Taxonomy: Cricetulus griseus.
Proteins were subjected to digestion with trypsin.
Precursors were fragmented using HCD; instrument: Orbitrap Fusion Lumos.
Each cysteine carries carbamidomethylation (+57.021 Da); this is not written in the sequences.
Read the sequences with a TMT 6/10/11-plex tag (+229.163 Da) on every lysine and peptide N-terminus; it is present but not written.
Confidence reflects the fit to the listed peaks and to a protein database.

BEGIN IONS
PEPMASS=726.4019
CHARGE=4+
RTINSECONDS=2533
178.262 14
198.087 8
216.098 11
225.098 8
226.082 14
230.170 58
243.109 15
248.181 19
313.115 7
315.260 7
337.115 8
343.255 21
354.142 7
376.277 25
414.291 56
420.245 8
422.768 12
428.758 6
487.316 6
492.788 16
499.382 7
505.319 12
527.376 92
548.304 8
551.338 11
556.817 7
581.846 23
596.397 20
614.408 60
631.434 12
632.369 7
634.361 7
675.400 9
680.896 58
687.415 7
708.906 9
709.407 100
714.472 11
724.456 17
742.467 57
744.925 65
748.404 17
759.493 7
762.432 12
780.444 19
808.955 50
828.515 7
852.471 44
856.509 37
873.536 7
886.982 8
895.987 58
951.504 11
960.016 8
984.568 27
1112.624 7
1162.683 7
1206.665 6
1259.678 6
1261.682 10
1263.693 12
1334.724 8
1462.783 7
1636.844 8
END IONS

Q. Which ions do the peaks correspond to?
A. int SQ-H2O at 198.09, int SQ at 216.10, whole tag at 230.17, int QN at 243.11, a1 at 315.26, b1 at 343.26, y1 at 376.28, b2 at 414.29, a3 at 499.38, y2 at 505.32, b3 at 527.38, y6(2+) at 581.85, b4-H2O at 596.40, b4 at 614.41, y7(2+) at 632.37, y3 at 634.36, y8(2+) at 680.90, y9(2+) at 709.41, a5 at 714.47, b5-H2O at 724.46, b5 at 742.47, y10(2+) at 744.93, y4 at 748.40, y11(2+) at 780.44, y12(2+) at 808.96, a6 at 828.52, y13(2+) at 852.47, b6 at 856.51, y14-H2O(2+) at 886.98, y14(2+) at 895.99, y15-NH3(2+) at 951.50, y15(2+) at 960.02, b7 at 984.57, b8 at 1112.62, y6 at 1162.68

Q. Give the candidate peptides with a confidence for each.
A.
* LALSQNQQSSGAAGPTGKNEEK (almost certain, 99%)